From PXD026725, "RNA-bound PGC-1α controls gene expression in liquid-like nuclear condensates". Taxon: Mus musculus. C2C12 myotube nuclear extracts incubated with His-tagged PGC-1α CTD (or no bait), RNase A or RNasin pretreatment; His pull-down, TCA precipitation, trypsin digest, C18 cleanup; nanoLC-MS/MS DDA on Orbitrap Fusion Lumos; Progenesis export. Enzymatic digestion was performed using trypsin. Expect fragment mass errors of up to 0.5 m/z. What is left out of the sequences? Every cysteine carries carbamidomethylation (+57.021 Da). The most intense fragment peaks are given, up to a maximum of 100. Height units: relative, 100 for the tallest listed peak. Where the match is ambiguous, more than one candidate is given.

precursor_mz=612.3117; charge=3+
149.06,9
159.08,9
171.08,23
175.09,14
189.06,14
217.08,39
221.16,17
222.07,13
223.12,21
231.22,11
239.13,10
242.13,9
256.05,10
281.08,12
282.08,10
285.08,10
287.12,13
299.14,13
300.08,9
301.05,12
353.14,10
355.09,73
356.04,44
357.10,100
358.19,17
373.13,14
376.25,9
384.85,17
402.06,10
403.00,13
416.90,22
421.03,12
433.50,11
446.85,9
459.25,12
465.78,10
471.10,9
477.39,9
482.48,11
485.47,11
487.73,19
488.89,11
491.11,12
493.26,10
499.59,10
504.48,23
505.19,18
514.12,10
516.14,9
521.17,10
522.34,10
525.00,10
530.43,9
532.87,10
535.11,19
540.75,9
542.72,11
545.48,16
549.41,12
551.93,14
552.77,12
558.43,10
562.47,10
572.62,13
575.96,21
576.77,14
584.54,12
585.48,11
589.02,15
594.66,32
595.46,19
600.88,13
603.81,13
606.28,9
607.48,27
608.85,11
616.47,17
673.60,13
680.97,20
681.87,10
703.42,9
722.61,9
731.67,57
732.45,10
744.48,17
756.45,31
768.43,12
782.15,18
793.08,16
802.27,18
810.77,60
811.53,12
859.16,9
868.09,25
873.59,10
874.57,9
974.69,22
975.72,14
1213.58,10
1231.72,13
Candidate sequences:
- SGSTVTAEIQGVIDACVK - 90%
PTMs: only the fixed ones; Chemical formula: C76H131N21O29S; Monoisotopic mass: 1833.9142 Da; Bonds covered: 4 of 17; Protein match: AP-3 complex subunit mu-2 (Ap3m2, Q8R2R9); Protein positions: 194-211; Species: Mus musculus; Observed mass: 1833.913 Da
What each peak is: 477.39 is y4; 551.93 is y10(2+); 1231.72 is y11; 616.47 is y11(2+); 487.73 is b10(2+); 459.25 is y4-18